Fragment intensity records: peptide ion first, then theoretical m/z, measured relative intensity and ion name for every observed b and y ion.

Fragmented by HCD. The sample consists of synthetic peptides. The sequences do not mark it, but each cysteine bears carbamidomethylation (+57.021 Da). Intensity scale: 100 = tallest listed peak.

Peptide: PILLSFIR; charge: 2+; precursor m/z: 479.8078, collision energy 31
175.119	4	y1
211.144	44	b2
288.203	1	y2
324.228	17	b3
374.739	1	y6++
431.281	1	y7++
435.271	4	y3
437.312	2	b4
522.303	24	y4
524.344	1	b5
635.388	37	y5
748.472	100	y6
861.556	20	y7

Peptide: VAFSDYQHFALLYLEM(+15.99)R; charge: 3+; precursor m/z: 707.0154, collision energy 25
171.113	44	b2
318.181	9	b3
364.176	10	y5++
451.197	9	y3
564.281	17	y4
583.767	11	b10++
727.344	39	y5
800.403	9	y12++
840.428	20	y6
857.917	9	y13++
901.433	42	y14++
953.512	7	y7
974.967	100	y15++
1010.485	44	y16++
1024.550	8	y8
1166.526	8	b10
1171.618	10	y9

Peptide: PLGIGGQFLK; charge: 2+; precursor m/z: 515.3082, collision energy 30
147.113	22	y1
211.144	35	b2
260.197	36	y2
268.166	23	b3
381.250	7	b4
407.265	4	y3
466.782	2	y9++
592.345	4	y5
623.351	3	b7
649.367	37	y6
762.451	9	y7
770.420	5	b8
819.472	100	y8
883.504	2	b9
932.556	36	y9

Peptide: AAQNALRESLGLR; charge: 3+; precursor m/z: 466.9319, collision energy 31
143.081	13	b2
175.119	5	y1
229.658	1	y4++
271.140	2	b3
288.203	1	y2
345.224	8	y3
385.183	1	b4
415.746	7	y7++
427.728	1	b8++
456.220	1	b5
458.309	4	y4
472.288	13	y8++
507.806	18	y9++
545.341	4	y5
564.828	76	y10++
612.838	1	b12++
628.857	100	y11++
664.376	28	y12++
674.383	4	y6

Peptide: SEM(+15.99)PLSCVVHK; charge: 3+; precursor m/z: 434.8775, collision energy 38
147.113	29	y1
217.082	45	b2
284.172	100	y2
364.117	18	b3
383.240	35	y3
461.170	6	b4
470.258	7	y8++
482.309	16	y4
642.339	19	y5
729.371	40	y6
842.455	22	y7
939.508	6	y8

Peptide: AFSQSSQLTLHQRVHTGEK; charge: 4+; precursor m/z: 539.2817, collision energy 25
147.113	3	y1
219.113	21	b2
306.145	2	b3
434.203	2	b4
495.592	2	b13+++
545.297	2	y14+++
546.289	3	y9++
574.301	28	b15+++
574.308	28	y15+++
602.831	2	y10++
616.994	11	y16+++
646.005	100	y17+++
653.355	8	y11++
695.027	3	y18+++
709.897	8	y12++
773.926	6	y13++
817.442	10	y14++
860.948	35	b15++
860.958	35	y15++

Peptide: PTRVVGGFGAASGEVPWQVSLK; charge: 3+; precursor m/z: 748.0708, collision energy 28
147.113	5	y1
199.108	2	b2
260.197	2	y2
347.229	10	y3
355.209	3	b3
407.732	1	b8++
429.248	38	y7++
436.243	13	b9++
446.297	6	y4
454.277	2	b4
471.761	24	b10++
478.782	6	y8++
507.280	14	b11++
550.796	10	b12++
553.346	8	b5
574.356	4	y5
579.307	5	b13++
610.367	2	b6
615.330	1	y11++
643.828	35	b14++
667.389	4	b7
693.362	17	b15++
760.435	4	y6
814.457	4	b8
857.488	100	y7
871.478	11	b9
898.958	2	b18++
942.516	16	b10
944.502	2	y19++
948.492	2	b19++
956.556	13	y8
1013.553	13	b11
1085.599	7	y9
1100.585	2	b12
1142.620	15	y10
1157.606	2	b13
1229.652	15	y11
1286.649	10	b14
1300.690	5	y12
1385.717	6	b15

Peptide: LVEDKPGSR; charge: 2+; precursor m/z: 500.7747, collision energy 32
175.119	5	y1
213.160	36	b2
272.664	5	y5++
319.172	3	y3
330.177	7	y6++
342.202	4	b3
394.698	21	y7++
416.225	70	y4
444.233	44	y8++
457.229	4	b4
544.320	46	y5
585.324	1	b5
659.347	33	y6
788.390	100	y7
887.458	9	y8

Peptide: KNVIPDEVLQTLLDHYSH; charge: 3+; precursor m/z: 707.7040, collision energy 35
156.077	100	y1
243.109	26	y2
243.145	15	b2
272.119	8	y4++
329.633	4	y5++
342.214	26	b3
386.175	7	y6++
398.714	4	b7++
406.172	27	y3
442.717	7	y7++
448.248	3	b8++
455.298	75	b4
493.241	6	y8++
504.790	3	b9++
543.231	42	y4
557.270	4	y9++
613.812	5	y10++
619.343	3	b11++
658.258	39	y5
663.346	4	y11++
667.377	15	b6
771.342	45	y6
785.381	4	y13++
796.420	60	b7
833.907	31	y14++
884.426	28	y7
890.449	5	y15++
895.488	68	b8
985.474	48	y8
1008.572	22	b9
1113.532	15	y9
1136.631	3	b10
1226.616	17	y10
1237.679	4	b11
1325.685	2	y11

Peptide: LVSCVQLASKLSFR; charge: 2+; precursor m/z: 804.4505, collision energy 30
175.119	11	y1
213.160	22	b2
300.192	7	b3
322.187	5	y2
409.219	16	y3
460.222	11	b4
522.303	13	y4
525.309	4	y9++
559.291	8	b5
574.843	5	y10++
650.398	9	y5
654.858	17	y11++
687.349	8	b6
698.374	100	y12++
737.430	34	y6
747.909	19	y13++
800.433	3	b7
808.468	59	y7
871.471	3	b8
921.552	42	y8
958.503	1	b9
1049.610	66	y9
1148.679	23	y10
1199.682	4	b11
1286.714	1	b12
1308.709	8	y11
1395.741	37	y12

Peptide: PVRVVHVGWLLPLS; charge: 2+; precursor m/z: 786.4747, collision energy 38
106.050	1	y1
110.071	9	immonium H
197.128	3	b2
219.134	15	y2
316.187	58	y3
353.230	9	b3
394.250	27	b7++
422.761	100	b8++
429.271	8	y4
452.298	5	b4
515.801	89	b9++
551.366	13	b5
572.343	61	b10++
628.885	13	b11++
677.411	3	b12++
688.414	42	y12++
688.425	42	b6
787.494	13	b7
844.515	34	b8
1030.594	17	b9
1143.679	26	b10
1256.763	23	b11

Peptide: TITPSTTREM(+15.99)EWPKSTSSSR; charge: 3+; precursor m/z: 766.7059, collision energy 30
215.139	41	b2
316.187	23	b3
425.225	15	y8++
518.265	8	y9++
624.295	11	y6
656.304	6	y11++
752.390	8	y7
849.442	19	y8
899.923	2	y15++
943.439	8	y16++
991.965	100	y17++
1042.489	67	y18++
1263.589	3	b11